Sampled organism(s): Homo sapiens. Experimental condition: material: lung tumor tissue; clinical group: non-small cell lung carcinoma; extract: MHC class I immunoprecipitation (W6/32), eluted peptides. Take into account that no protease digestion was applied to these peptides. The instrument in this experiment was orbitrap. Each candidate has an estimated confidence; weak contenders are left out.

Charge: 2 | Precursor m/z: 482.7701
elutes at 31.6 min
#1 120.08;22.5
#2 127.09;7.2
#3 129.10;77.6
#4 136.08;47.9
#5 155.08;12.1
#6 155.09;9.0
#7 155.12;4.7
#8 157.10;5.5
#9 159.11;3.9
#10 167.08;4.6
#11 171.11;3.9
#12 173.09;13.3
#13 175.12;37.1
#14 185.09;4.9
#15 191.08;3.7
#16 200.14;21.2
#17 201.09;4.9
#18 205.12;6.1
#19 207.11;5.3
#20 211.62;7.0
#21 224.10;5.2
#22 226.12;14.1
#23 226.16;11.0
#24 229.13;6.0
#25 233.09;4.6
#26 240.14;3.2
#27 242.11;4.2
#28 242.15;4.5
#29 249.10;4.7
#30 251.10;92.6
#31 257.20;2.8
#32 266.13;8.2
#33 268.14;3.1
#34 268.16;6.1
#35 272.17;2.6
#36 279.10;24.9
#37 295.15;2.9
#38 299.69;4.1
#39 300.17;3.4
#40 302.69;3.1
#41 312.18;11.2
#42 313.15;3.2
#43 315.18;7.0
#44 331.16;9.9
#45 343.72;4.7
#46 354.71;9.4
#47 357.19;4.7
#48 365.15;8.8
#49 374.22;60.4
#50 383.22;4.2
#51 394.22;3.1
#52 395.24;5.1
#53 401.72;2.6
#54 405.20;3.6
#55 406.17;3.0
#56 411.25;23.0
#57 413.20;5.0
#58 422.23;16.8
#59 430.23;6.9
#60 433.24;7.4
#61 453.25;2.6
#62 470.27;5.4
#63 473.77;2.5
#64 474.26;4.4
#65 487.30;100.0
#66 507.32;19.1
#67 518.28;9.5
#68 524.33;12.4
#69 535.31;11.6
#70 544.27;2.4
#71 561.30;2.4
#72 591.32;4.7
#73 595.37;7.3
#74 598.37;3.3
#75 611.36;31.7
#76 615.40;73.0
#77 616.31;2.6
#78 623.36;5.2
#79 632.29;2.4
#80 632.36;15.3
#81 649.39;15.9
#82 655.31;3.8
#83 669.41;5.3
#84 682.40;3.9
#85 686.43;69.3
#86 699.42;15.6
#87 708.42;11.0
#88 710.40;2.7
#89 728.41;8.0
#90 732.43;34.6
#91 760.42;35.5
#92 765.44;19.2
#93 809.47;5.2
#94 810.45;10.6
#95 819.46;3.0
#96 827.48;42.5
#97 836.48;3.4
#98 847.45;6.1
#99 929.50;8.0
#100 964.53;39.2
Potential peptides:
1. HQRIPQSV [99%]
PTMs: none
Calculated monoisotopic mass: 963.5250 Da
Precursor error: +0.7 ppm
Intensity explained: 23%
Bond coverage: 7 of 7
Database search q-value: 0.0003
Protein match: Equilibrative nucleoside transporter 1 (SLC29A1, Q99808)
Protein positions: 103-110
Organism: Homo sapiens
Neutral mass: 963.526 Da
Order not fixed by the main ion series: none
Assigned peaks: {"y2": 205.12, "y4": 430.23, "y6": 699.42, "y7": 827.48, "b2": 266.13, "b3": 422.23, "b4": 535.31, "b4^2+": 268.16, "b5": 632.36, "b6": 760.42, "b7": 847.45, "y4-NH3": 413.20, "y7-H2O": 809.47, "y7-NH3": 810.45, "b2-NH3": 249.10, "b3-NH3": 405.20, "b4-NH3": 518.28, "a4": 507.32, "a6": 732.43, "a7": 819.46, "parent-H2O^2+": 473.77, "parent-NH3^2+": 474.26, "parent": 964.53}